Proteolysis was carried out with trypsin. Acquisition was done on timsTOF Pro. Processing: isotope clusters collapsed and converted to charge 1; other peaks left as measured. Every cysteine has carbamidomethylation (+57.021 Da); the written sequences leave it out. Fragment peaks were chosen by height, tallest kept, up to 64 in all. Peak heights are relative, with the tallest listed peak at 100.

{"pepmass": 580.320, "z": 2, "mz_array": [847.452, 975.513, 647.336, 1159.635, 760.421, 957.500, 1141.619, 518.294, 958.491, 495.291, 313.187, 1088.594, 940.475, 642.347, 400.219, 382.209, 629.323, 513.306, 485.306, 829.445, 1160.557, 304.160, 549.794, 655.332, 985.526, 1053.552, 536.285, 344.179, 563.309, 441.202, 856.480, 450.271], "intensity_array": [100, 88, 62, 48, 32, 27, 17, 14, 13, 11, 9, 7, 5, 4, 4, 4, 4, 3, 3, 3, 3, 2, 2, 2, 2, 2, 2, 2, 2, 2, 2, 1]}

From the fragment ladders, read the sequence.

Neutral precursor mass: 1158.625 Da, from m/z 580.320 at charge 2+.

y series, read from the C-terminus, starting from water plus a proton (19.018):
y2 304.160: +285.142 = a gap, perhaps E + R, or V + W
y? 518.294: +214.134 = a gap, perhaps L/I + T
y? 647.336: +129.042 = E
y? 760.421: +113.085 = L/I
y? 847.452: +87.031 = S
y? 975.513: +128.061 = Q
y? 1088.594: +113.081 = L/I
Difference between MH+ and the last y ion: 71.04 = A

Start at 1.007 (a proton) and follow the b series from the N-terminus:
b? 313.187: +312.180 = a gap of unknown composition
b? 400.219: +87.032 = S
b? 513.306: +113.087 = L/I
b? 642.347: +129.041 = E
b? 856.480: +214.133 = a gap, perhaps L/I + T
b? 985.526: +129.046 = E
From the final b ion to the full peptide (MH+, water subtracted): 156.10 = R

Putting the steps together: ALQSLE(214.133 Da)ER. This is not a full sequence. L is written for L/I.

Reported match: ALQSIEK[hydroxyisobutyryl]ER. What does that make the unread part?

214.133: K[hydroxyisobutyryl], 214.132 by calculation
Total: 1158.624 Da calculated, 1158.625 Da from the precursor.

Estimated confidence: 90%
Explained peaks: [(304.160, "y2"), (313.187, "b3"), (382.209, "b4-H2O"), (400.219, "b4"), (485.306, "a5"), (495.291, "b5-H2O"), (513.306, "b5"), (518.294, "y3"), (536.285, "y8-NH3²⁺"), (629.323, "y4-H2O"), (642.347, "b6"), (647.336, "y4"), (760.421, "y5"), (829.445, "y6-H2O"), (847.452, "y6"), (856.480, "b7"), (957.500, "y7-H2O"), (958.491, "y7-NH3"), (975.513, "y7"), (985.526, "b8"), (1088.594, "y8"), (1159.635, "parent")]